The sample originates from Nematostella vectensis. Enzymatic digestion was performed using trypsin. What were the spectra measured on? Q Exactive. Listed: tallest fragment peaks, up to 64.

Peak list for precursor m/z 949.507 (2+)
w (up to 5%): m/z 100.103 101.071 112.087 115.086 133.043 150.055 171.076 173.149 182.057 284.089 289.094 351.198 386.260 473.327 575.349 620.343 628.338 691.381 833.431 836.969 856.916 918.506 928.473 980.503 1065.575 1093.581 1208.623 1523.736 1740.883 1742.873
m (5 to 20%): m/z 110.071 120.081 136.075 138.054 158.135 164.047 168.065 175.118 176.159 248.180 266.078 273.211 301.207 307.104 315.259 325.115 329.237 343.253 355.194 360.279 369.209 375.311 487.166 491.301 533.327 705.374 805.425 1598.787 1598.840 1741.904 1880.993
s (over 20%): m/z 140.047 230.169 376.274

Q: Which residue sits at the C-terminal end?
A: Lysine, symbol K.

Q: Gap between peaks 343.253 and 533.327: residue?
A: That is a gap of 190.074, so it matches tryptophan (W) with oxidation to kynurenine (residue mass 190.074).

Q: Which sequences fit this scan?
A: [TMT6plex]-LW[Trp->Kynurenin]GDQFINAEDK[TMT6plex]
Est. probability: 0.90
Runners-up: none

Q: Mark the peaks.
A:
376.274 → y_1
491.301 → y_2
620.343 → y_3
691.381 → y_4
805.425 → y_5
918.506 → y_6
1065.575 → y_7
343.253 → b_1
533.327 → b_2
705.374 → b_4
833.431 → b_5
980.503 → b_6
1093.581 → b_7
315.259 → a_1
101.071 → Q immonium
120.081 → F immonium
230.169 → tag ion

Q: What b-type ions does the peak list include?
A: b1, b2, b4, b5, b6 and b7.